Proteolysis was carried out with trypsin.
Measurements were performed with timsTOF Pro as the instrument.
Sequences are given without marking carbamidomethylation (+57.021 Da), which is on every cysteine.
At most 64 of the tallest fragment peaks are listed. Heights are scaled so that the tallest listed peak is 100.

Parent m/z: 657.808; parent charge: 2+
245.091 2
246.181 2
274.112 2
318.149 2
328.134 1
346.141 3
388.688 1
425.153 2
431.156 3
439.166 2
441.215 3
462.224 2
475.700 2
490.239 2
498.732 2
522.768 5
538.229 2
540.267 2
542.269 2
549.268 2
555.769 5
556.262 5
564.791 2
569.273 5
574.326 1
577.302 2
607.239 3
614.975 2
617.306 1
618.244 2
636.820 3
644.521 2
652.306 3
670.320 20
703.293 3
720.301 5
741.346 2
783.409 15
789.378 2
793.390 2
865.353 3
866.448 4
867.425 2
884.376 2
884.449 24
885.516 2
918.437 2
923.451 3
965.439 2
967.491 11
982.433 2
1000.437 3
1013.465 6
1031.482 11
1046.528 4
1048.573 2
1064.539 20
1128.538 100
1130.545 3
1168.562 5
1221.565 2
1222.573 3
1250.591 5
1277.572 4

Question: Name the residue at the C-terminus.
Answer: K (lysine).

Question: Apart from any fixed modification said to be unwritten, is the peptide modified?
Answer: Yes - oxidation on M4.

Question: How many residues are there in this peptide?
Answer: It has 11 residues.

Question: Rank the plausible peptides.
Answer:
- GEPM(+15.99)TLTCYVK	firm

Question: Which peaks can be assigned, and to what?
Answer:
246.181,y(2)
328.134,internal PM(+15.99)T-H2O
346.141,internal PM(+15.99)T
431.156,b(4)
538.229,internal LTCY
555.769,y(9)-H2O++
556.262,y(9)-NH3++
569.273,y(4)
652.306,y(5)-H2O
670.320,y(5)
720.301,internal PM(+15.99)TLTC
783.409,y(6)
866.448,y(7)-H2O
867.425,y(7)-NH3
884.449,y(7)
967.491,y(8)-CH4SO
1013.465,y(8)-H2O
1031.482,y(8)
1064.539,y(9)-CH4SO
1128.538,y(9)

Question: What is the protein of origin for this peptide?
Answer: Ig-like domain-containing protein (A0A8C2AY53, Cyprinus carpio), residues 382 to 392; number of other genes with the same peptide: 9.